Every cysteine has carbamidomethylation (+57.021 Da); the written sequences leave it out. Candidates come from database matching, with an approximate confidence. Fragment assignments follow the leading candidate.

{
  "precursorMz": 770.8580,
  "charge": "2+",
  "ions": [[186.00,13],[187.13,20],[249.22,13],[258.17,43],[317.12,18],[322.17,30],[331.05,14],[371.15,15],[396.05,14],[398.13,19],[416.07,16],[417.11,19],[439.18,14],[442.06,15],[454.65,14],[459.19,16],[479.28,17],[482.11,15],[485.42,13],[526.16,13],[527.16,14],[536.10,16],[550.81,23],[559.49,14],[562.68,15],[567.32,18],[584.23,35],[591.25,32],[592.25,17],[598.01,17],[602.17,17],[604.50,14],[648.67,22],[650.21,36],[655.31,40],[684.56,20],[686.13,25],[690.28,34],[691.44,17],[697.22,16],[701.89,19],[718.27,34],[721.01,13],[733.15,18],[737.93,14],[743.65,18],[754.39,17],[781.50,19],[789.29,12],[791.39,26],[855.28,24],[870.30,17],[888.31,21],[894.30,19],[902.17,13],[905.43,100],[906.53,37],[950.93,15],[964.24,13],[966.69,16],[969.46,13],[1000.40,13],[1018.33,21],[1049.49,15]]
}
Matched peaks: 322.17 (y2+); 584.23 (y4+); 655.31 (y5+); 754.39 (y6+); 855.28 (y7+); 969.46 (y8+); 485.42 (y8++); 459.19 (b5+); 442.06 (b5-NH3+)
Proposed peptides:
#1 AANSDINTVAFDM(ox)R (firm)
Calculated monoisotopic mass: 1539.6988 Da; Mass error: +1.7 ppm; Explained intensity: 15%; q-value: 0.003; Protein: Glycoside hydrolase family 42 N-terminal domain-containing protein (Tery_4433, Q10WF4); Protein positions: 616-629; Species: Trichodesmium erythraeum; Precursor neutral mass: 1539.701 Da

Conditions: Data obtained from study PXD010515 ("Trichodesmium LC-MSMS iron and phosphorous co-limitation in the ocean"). Source species: Trichodesmium erythraeum IMS101. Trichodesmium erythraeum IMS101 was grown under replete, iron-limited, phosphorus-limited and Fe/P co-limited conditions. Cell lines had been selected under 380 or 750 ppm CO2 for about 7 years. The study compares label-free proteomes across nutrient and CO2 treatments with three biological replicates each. Sample details: strain: IMS101. The peptides come from proteins digested with trypsin. The instrument was Orbitrap Fusion. Expect fragment mass errors of up to 0.5 m/z.